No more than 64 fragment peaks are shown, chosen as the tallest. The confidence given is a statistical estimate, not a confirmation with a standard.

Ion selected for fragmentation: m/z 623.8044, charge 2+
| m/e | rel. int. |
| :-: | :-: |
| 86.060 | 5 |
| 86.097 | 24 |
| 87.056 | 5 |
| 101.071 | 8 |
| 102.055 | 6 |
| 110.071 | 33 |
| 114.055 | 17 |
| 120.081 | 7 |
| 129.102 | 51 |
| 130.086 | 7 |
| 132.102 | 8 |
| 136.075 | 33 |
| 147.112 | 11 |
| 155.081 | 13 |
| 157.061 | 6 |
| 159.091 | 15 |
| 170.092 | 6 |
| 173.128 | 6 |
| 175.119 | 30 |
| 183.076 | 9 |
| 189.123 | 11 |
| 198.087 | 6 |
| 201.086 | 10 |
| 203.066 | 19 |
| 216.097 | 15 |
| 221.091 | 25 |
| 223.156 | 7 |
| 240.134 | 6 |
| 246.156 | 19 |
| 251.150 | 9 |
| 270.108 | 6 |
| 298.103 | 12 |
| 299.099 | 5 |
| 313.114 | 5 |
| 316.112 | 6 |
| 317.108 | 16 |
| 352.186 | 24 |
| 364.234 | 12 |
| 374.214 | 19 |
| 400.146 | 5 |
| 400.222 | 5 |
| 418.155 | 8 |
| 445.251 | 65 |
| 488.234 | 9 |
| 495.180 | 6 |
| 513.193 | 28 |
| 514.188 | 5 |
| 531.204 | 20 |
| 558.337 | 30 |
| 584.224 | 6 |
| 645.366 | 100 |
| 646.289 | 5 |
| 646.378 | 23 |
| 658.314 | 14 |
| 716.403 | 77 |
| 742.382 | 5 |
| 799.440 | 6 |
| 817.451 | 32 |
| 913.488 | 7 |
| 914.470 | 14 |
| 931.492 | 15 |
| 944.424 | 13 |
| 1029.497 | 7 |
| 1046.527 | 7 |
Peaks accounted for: 175.119 = y1 +R; 645.366 = y5; 716.403 = y6 +A; 531.204 = b5; 944.424 = b9; 270.108 = b3-NH3; 513.193 = b5-H2O; 584.224 = b6-H2O; 298.103 = internal-DEA-H2O; 316.112 = internal-DEA; 86.097 = Imm-L/I; 101.071 = Imm-Q; 102.055 = Imm-E
Rank 1: TQGDEAQTLQR - 0.65

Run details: Organisms in this study: Macaca mulatta and Rattus norvegicus. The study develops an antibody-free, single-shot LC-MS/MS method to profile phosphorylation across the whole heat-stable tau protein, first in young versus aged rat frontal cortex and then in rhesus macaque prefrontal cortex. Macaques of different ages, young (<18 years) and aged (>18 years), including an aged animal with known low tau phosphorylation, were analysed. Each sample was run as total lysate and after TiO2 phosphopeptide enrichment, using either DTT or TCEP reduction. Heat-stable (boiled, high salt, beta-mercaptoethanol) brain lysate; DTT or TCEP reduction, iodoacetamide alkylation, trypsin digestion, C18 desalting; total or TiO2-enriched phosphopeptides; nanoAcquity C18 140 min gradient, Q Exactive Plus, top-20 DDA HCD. Conditions of this sample: material: dorsolateral prefrontal cortex; time: 25.3 years of age; age group: aged; extract: heat-stable fraction, total lysate (unenriched). Digestion of the proteins employed trypsin.